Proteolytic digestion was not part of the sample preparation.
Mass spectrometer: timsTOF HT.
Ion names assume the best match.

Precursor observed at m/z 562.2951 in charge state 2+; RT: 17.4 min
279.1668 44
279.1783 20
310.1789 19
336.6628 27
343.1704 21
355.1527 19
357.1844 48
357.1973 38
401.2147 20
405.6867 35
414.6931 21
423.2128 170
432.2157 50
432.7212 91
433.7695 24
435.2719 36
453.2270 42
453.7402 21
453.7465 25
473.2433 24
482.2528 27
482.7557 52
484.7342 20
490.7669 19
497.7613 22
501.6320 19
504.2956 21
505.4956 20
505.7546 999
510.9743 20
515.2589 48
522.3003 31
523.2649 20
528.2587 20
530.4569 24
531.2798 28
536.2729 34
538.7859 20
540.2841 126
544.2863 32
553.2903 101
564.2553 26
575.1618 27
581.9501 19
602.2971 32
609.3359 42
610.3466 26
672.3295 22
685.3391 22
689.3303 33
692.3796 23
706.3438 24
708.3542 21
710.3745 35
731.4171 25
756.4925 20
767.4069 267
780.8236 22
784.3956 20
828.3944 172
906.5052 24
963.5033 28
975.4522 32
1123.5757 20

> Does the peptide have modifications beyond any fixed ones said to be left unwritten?
Yes, it is modified: acetylation on the N-terminus.

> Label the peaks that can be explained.
| m/z | ion |
|---|---|
| 279.1668 | y2 +FL |
| 435.2719 | y3 +R |
| 522.3003 | y4 +S |
| 609.3359 | y5 +S |
| 710.3745 | y6 +T |
| 767.4069 | y7 +G |
| 490.7669 | y9^2 +GR |
| 357.1844 | b3 +[Acetyl]-TGR |
| 515.2589 | b5 +GT |
| 602.2971 | b6 +S |
| 689.3303 | b7 +S |
| 423.2128 | b8^2 +R |
| 504.2956 | y4-18 |
| 692.3796 | y6-18 |
| 453.7402 | y8-17^2 |
| 963.5033 | y9-17 |
| 482.2528 | y9-17^2 |
| 828.3944 | b8-17 |
| 975.4522 | b9-17 |
| 553.2903 | p-18^2 |

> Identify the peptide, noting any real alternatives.
[Acetyl]-TGRGTSSRFL - confident, 99%

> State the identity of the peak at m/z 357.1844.
m/z 357.1844, ion b3, the first 3 residues (TGR), charge 1+.

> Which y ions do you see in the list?
y2, y3, y4, y5, y6, y7 and y9.